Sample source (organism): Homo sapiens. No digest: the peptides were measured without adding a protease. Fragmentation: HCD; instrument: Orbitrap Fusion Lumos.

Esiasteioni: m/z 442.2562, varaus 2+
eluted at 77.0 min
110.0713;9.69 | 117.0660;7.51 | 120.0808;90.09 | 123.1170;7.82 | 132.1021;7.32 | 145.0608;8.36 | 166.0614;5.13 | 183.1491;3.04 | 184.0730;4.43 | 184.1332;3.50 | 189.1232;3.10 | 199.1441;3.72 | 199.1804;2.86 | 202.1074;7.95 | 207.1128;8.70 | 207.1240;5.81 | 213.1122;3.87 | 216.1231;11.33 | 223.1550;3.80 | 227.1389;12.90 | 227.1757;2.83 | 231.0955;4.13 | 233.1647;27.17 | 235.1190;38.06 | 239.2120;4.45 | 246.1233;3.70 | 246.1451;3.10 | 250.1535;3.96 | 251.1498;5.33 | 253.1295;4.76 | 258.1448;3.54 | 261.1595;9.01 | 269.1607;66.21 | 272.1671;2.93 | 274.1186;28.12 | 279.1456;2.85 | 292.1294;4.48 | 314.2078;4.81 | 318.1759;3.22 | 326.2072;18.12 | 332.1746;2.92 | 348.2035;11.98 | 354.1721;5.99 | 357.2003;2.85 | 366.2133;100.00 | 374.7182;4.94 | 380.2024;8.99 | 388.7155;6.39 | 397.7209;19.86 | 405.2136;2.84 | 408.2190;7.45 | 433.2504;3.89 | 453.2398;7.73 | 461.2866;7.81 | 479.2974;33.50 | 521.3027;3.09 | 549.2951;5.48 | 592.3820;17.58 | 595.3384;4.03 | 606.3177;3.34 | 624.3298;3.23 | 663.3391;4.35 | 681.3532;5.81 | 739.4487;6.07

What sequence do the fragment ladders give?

Neutral precursor mass: 882.498 Da, from m/z 442.2562 at charge 2+.

Series: y; read from: C-terminus; start: water plus a proton (19.018):
y1 132.1021: +113.0843 = L/I
y2 269.1607: +137.0586 = H
y3 366.2133: +97.0526 = P
y4 479.2974: +113.0841 = L/I
y5 592.3820: +113.0846 = L/I
y6 739.4487: +147.0667 = F
What remains between the final y ion and the whole peptide (MH+)? 144.06 = perhaps G + S (order unknown)

b series from the N-terminal end, starting value H+ (1.007):
b2 145.0608: +144.0535 = perhaps G + S (order unknown)
b3 292.1294: +147.0686 = F
b4 405.2136: +113.0842 = L/I

What the steps support is <144.0535>FLLPHL; they leave the rest open. Any L could be I.

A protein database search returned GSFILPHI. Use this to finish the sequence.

- GS: calculated 144.053, observed 144.0535
Calculated mass 882.496 Da; observed 882.498 Da.

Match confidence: near certain
Peak annotations:
110.07,immonium H
117.07,a2
120.08,immonium F
132.10,y1
145.06,b2
199.18,internal IL-28
207.12,internal PH-28
227.18,internal IL
233.16,internal FI-28
235.12,internal PH
251.15,y2-18
261.16,internal FI
269.16,y2
274.12,b3-18
292.13,b3
348.20,y3-18
366.21,y3
405.21,b4
433.25,p-18(2+)
461.29,y4-18
479.30,y4
592.38,y5
739.45,y6